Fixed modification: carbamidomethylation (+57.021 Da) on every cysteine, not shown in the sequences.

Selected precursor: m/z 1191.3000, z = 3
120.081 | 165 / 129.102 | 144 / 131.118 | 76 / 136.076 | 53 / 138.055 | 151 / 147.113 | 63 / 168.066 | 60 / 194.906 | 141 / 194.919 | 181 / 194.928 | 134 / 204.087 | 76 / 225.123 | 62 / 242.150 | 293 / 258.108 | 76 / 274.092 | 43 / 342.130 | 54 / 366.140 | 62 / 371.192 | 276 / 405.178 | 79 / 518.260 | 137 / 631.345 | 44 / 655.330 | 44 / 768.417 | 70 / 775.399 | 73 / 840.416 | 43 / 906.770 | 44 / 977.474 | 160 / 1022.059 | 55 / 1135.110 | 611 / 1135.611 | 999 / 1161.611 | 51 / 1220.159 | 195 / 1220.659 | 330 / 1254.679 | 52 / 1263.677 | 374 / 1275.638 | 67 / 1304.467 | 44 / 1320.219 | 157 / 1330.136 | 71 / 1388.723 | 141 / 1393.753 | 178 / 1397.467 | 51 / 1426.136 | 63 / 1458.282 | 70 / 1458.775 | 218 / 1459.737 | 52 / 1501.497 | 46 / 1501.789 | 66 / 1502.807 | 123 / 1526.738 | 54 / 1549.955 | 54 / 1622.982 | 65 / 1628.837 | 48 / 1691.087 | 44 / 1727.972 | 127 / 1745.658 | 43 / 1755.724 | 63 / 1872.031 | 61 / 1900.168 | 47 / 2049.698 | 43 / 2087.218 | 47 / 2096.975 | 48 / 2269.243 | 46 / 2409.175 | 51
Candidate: TEGKIQEFLSGLPEDTVLLLLNAIHFQGFWR 90%
PTMs: none
Elemental formula: C167H255N41O46
Error: -2.6 ppm
Matched intensity: 59%
Backbone bonds with an ion: 12 of 30
Species: Homo sapiens
Observed mass: 3570.878 Da
Peak assignments: immonium F 120.081 | PED internal 342.130 | IQE internal 371.192 | QEF internal 405.178 | IQEF internal 518.260 | PEDTVL internal 655.330 | y6 840.416 | y7 977.474 | y17++ 1022.059 | y19++ 1135.110 | y19++ isotope 1135.611 | y21++ 1220.159 | y21++ isotope 1220.659 | y22-H2O++ 1254.679 | y22++ 1263.677 | y10 1275.638 | y23++ 1320.219 | y11 1388.723 | y24++ 1393.753 | y25++ 1458.282 | y25++ isotope 1458.775 | y14 1727.972

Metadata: Species: Homo sapiens. Ion dissociation was performed by HCD.